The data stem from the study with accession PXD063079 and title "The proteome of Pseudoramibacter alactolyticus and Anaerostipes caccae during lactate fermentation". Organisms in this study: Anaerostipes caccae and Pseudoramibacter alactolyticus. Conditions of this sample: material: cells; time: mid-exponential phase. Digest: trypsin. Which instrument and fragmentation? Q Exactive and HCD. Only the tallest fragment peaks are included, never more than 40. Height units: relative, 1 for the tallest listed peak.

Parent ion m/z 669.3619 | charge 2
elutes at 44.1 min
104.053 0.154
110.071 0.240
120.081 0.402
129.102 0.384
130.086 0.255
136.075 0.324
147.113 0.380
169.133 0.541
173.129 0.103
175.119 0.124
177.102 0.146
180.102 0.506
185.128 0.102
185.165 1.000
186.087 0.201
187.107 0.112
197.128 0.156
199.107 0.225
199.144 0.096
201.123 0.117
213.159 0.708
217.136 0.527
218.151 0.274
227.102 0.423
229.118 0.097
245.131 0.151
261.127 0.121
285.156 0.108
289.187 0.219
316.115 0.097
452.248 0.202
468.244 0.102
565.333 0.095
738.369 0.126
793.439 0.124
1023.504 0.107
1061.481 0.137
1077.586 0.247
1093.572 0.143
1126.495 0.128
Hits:
* LM[Oxidation]GNLDLIYAAK - confident
Calculated monoisotopic mass: 1336.7061 Da
Precursor error: +2.4 ppm
Cleavages seen: 7 of 11
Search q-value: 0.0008
From protein: Ethanolamine ammonia-lyase large subunit (eutB, E6MIA1)
Species: Pseudoramibacter alactolyticus
Order not shown by the fragments: L1-M2, G3-L5, D6-L7
Assignments:
104.053 0.154 <imm. M>
110.071 0.240 <none>
120.081 0.402 <none>
129.102 0.384 <y1-18>
130.086 0.255 <y1-17>
136.075 0.324 <imm. Y>
147.113 0.380 <y1>
169.133 0.541 <none>
173.129 0.103 <none>
175.119 0.124 <none>
177.102 0.146 <none>
180.102 0.506 <none>
185.128 0.102 <none>
185.165 1.000 <none>
186.087 0.201 <none>
187.107 0.112 <none>
197.128 0.156 <b2-64>
199.107 0.225 <none>
199.144 0.096 <none>
201.123 0.117 <y2-17>
213.159 0.708 <none>
217.136 0.527 <none>
218.151 0.274 <y2>
227.102 0.423 <none>
229.118 0.097 <none>
245.131 0.151 <none>
261.127 0.121 <b2>
285.156 0.108 <internal GNL>
289.187 0.219 <y3>
316.115 0.097 <none>
452.248 0.202 <y4>
468.244 0.102 <none>
565.333 0.095 <y5>
738.369 0.126 <none>
793.439 0.124 <y7>
1023.504 0.107 <none>
1061.481 0.137 <none>
1077.586 0.247 <y10>
1093.572 0.143 <none>
1126.495 0.128 <none>